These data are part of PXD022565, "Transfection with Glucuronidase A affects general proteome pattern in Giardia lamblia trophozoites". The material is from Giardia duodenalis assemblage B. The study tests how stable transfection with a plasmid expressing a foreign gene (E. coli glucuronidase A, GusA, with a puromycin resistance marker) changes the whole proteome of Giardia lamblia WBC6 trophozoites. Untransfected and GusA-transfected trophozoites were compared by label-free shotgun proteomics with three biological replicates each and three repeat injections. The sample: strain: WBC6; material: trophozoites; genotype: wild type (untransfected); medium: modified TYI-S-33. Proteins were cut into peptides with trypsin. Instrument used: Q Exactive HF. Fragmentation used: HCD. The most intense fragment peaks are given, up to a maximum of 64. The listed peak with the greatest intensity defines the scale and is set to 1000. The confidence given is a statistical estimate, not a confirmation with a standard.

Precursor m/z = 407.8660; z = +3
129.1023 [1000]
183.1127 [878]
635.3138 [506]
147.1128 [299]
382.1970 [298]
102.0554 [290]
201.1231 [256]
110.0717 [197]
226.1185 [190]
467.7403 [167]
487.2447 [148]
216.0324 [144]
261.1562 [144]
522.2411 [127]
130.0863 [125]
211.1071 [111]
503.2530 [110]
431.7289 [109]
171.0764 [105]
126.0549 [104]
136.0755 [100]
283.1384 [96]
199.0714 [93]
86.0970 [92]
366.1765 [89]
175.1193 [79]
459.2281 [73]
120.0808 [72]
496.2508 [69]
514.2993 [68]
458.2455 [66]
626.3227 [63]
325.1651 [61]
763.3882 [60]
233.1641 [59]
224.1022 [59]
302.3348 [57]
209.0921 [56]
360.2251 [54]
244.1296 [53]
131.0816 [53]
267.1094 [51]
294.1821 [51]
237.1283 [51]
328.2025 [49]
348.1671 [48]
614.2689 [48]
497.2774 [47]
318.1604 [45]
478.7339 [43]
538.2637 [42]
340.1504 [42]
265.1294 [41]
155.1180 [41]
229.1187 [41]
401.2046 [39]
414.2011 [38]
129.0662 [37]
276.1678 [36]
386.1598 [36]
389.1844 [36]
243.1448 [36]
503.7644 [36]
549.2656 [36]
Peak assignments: 175.1193 = y1 +R | 538.2637 = y4 +EAY | 635.3138 = y5 +P | 318.1604 = y5²⁺ | 467.7403 = y8²⁺ +GNK | 503.2530 = y9²⁺ +A | 459.2281 = y8-NH3²⁺ | 199.0714 = b2-H2O | 102.0554 = a1 | 136.0755 = imm(Y)
Ranked matches:
1. ESAGNKPEAYR, probability 0.99
Modifications: none
Monoisotopic mass: 1220.5786 Da
Bonds covered: 5 of 10
Observed mass: 1220.576 Da
Order taken from the database: E1-S2, G4-K6, E8-Y10